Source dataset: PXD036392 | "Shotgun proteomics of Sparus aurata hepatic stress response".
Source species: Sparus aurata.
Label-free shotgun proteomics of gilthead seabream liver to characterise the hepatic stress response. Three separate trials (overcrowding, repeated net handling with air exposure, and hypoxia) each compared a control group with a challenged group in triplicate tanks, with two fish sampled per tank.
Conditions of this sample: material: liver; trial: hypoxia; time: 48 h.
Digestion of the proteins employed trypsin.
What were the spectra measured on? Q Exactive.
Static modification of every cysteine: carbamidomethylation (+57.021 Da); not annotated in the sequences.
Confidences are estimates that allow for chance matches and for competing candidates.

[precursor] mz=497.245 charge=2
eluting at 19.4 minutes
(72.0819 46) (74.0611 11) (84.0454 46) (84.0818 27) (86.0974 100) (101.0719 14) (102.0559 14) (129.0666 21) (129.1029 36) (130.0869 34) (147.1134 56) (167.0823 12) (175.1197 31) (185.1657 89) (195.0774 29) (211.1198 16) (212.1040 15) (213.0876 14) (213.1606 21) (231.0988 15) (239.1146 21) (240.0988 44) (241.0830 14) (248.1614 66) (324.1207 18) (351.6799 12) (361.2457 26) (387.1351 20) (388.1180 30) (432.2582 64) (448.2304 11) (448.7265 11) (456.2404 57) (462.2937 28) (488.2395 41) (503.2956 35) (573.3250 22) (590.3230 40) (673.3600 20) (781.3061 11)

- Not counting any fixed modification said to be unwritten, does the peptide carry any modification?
  Yes, report oxidation on M3.

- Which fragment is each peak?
  immonium Q-NH3 = 84.0454; immonium L/I = 86.0974; a1 = 101.0719; y1 = 175.1197; b2-H2O = 239.1146; b2-NH3 = 240.0988; b3-NH3 = 387.1351; y4 = 432.2582; prec-H2O^2 = 488.2395; y5 = 503.2956; y6 = 590.3230; y7-CH4SO = 673.3600

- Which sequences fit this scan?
  QQM[+15.9949]SAGSLR
ID confidence: 98%

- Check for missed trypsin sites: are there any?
  None were missed.

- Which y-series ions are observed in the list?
  y1, y4, y5 and y6.

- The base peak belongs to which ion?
  m/z 86.0974 is due to immonium L/I, that is, the immonium ion of leucine or isoleucine.